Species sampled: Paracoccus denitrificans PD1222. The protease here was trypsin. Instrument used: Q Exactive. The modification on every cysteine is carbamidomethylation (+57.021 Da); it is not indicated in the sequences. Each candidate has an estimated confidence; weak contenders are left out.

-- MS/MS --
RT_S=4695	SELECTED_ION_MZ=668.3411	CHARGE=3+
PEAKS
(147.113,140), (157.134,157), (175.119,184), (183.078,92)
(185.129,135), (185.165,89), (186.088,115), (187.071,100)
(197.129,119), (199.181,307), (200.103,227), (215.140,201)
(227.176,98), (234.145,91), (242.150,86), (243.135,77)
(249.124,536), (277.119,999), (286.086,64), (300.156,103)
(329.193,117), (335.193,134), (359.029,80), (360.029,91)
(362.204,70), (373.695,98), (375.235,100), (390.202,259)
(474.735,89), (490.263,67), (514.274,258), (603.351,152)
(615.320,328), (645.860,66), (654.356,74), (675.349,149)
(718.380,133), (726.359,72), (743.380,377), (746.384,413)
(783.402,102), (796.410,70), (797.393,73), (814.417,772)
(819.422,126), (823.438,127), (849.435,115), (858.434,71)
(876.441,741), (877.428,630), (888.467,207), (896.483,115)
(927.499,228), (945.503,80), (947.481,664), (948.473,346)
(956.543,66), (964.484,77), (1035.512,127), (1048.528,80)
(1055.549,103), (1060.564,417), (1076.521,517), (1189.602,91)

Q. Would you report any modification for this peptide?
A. Nope.

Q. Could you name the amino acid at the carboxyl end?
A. It is arginine (R).

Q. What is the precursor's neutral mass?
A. 2002.001 Da. Working: subtract the proton mass 1.00728 from the m/z, then multiply by 3.

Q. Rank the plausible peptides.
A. RELFEAMAQIAQTGQGPR
ID confidence: 99%

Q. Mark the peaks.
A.
157.134 → internal IA-CO
175.119 → y1
185.129 → internal IA
186.088 → internal GQ
200.103 → internal AQ
215.140 → internal EL-CO
242.150 → internal QI
243.135 → internal EL
329.193 → y3
373.695 → b6(2+)
474.735 → b8(2+)
514.274 → y5
615.320 → y6
675.349 → b5
726.359 → y7-NH3
743.380 → y7
746.384 → b6
796.410 → y8-H2O
797.393 → y8-NH3
814.417 → y8
849.435 → a7
877.428 → b7
927.499 → y9
1048.528 → a9
1076.521 → b9
1189.602 → b10
Further peaks fit a co-eluting peptide: FELAGTDLDISR [z=2] - b2 277.119, y3 375.235, b3 390.202, y4 490.263, y5 603.351, y7 819.422, y8 876.441, y9 947.481, y10 1060.564